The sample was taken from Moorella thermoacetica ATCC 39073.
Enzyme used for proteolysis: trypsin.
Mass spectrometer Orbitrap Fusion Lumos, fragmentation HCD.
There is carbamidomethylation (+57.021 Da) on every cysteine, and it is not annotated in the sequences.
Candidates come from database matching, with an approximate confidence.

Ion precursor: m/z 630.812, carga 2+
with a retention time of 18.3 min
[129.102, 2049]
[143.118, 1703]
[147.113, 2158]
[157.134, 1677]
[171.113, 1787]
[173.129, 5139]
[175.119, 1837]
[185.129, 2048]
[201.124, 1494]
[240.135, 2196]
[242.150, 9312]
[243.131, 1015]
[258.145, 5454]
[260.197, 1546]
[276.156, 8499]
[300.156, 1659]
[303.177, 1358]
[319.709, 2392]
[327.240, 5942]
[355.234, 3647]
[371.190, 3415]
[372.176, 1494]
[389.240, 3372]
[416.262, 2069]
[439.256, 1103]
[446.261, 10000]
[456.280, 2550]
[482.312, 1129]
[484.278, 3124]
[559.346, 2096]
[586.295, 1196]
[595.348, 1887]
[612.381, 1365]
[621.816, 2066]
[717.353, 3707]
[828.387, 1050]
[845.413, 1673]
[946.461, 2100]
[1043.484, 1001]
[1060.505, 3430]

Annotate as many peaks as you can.
175.119 = y1 | 303.177 = y3 | 416.262 = y4 | 717.353 = y7 | 845.413 = y8 | 946.461 = y9 | 1060.505 = y10 | 201.124 = b2 | 828.387 = y8-NH3 | 1043.484 = y10-NH3 | 173.129 = a2 | 242.150 = internal IGA

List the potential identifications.
TVNTQGEDIGAR
Estimated confidence: high

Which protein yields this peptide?
ATP-dependent protease ATPase subunit HslU (hslU, Q2RJP5), residues 400 to 411 (not unique: other genes encoding it, 1).

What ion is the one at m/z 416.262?
The ion y4 accounts for m/z 416.262: the last 4 residues (IGAR), charge 1+.

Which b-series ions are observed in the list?
b2.

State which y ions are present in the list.
y1, y3, y4, y7, y8, y9 and y10.